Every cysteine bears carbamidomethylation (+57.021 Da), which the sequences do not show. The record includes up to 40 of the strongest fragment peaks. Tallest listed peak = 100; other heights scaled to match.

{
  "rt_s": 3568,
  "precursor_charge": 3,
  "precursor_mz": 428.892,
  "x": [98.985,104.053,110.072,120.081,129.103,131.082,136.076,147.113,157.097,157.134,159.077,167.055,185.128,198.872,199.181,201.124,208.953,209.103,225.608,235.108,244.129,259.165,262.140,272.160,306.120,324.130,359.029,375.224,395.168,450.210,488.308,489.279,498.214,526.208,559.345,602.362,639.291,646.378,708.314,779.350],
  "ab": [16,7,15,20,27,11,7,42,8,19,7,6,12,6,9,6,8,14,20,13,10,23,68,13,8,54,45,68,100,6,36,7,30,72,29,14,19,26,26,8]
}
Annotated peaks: 147.113: y1 +K; 262.140: y2 +D; 375.224: y3 +L; 488.308: y4 +I; 559.345: y5 +A; 646.378: y6 +S; 324.130: b3 +DAH; 395.168: b4 +A; 526.208: b5 +M; 639.291: b6 +L; 129.103: y1-H2O; 244.129: y2-H2O; 306.120: b3-H2O; 708.314: b7-H2O; 779.350: b8-H2O; 159.077: a2; 498.214: a5; 157.134: internal-AI-CO; 185.128: internal-AI; 201.124: internal-LS; 209.103: internal-AH; 272.160: internal-LSA; 104.053: immonium M; 110.072: immonium H
Rank 1: DAHAMLSAILDK [99%]
Elemental formula: C55H93N15O18S; Calculated mass: 1283.6544 Da; Share of listed intensity explained: 76%; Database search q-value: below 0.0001; Neutral mass: 1283.654 Da; Order taken from the database: D1-H3

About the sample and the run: Sample details: organism: Treponema phagedenis; material: cell pellet. Protein digestion was performed with trypsin. Run on Q Exactive.